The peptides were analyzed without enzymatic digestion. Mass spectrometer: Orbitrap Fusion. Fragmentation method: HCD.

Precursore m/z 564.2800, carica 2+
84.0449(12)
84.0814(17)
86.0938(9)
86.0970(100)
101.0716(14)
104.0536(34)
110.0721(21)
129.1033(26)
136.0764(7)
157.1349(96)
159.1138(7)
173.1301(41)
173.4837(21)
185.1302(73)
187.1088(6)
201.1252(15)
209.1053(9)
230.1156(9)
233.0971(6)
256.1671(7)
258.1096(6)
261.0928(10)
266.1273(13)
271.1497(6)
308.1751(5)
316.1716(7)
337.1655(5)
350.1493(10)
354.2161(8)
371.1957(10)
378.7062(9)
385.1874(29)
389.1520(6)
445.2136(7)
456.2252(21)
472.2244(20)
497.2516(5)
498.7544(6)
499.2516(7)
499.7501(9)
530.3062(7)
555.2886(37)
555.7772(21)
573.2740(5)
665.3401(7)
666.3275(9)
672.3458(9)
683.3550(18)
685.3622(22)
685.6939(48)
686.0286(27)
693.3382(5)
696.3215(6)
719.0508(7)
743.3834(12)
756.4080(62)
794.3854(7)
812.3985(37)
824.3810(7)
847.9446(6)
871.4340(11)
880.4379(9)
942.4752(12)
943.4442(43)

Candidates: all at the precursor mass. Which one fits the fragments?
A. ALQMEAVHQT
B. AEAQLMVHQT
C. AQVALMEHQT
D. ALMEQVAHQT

Answer: D
Compare the matched b and y ions: 8 for A, 3 for B, 3 for C and 14 for D.

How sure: confident
What each peak is: 86.0970 (immonium L/I), 157.1349 (a2), 185.1302 (b2), 943.4442 (y8), 812.3985 (y7), 555.2886 (y5), 104.0536 (immonium M), 385.1874 (y3), 555.7772 (precursor-NH3(2+)), 110.0721 (immonium H), 456.2252 (y4), 472.2244 (y8(2+)), 683.3550 (y6), 101.0716 (immonium Q), 266.1273 (internal-HQ), 84.0449 (immonium E-H2O), 743.3834 (b7), 261.0928 (internal-ME), 672.3458 (b6), 880.4379 (b8), 666.3275 (y6-NH3), 209.1053 (internal-AH), 230.1156 (y2-H2O), 665.3401 (y6-H2O), 794.3854 (y7-H2O), 316.1716 (b3), 445.2136 (b4), 389.1520 (internal-MEQ), 233.0971 (internal-ME-CO), 258.1096 (internal-EQ), 573.2740 (b5), 308.1751 (internal-VAH), 337.1655 (internal-AHQ)
Likely also present: ALADPENRQL [z=2] - 256.1671 (b3), 371.1957 (b4), 530.3062 (y4), 756.4080 (y6), 871.4340 (y7), 942.4752 (y8)